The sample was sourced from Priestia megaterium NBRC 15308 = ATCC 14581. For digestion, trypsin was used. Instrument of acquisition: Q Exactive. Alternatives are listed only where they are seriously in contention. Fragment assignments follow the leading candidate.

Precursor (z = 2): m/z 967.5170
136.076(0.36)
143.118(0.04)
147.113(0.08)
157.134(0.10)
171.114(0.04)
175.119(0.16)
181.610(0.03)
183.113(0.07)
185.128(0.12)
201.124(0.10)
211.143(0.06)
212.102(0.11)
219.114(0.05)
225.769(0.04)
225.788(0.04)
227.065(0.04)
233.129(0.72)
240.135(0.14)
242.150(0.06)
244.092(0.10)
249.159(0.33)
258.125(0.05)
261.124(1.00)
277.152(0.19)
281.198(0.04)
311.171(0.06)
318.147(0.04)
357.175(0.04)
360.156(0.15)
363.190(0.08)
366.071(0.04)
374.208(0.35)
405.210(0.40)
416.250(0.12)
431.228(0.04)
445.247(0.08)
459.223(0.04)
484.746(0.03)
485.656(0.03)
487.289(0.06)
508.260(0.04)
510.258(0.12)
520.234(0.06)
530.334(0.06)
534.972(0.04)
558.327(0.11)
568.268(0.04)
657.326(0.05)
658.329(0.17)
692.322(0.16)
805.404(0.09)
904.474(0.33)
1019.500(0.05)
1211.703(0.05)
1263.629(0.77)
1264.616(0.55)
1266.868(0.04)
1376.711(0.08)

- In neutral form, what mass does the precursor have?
  Subtract 1.00728 from the m/z and multiply the result by 2: 1933.019 Da.

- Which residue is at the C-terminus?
  Arginine (R).

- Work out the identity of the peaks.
  - 1263.629: y11
- 405.210: y3
- 136.076: imm Y
- 374.208: internal LPY
- 904.474: y8
- 692.322: y6
- 175.119: y1
- 360.156: internal PFD
- 510.258: y9++
- 185.128: b2
- 558.327: b5
- 157.134: a2
- 805.404: y7
- 445.247: internal ALPY
- 1376.711: y12
- 520.234: y4
- 487.289: internal LPYL
- 530.334: a5
- 1019.500: y9
- 459.223: internal PFDV

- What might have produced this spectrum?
  LALPYLPFDVLTADTER (prob. 0.99)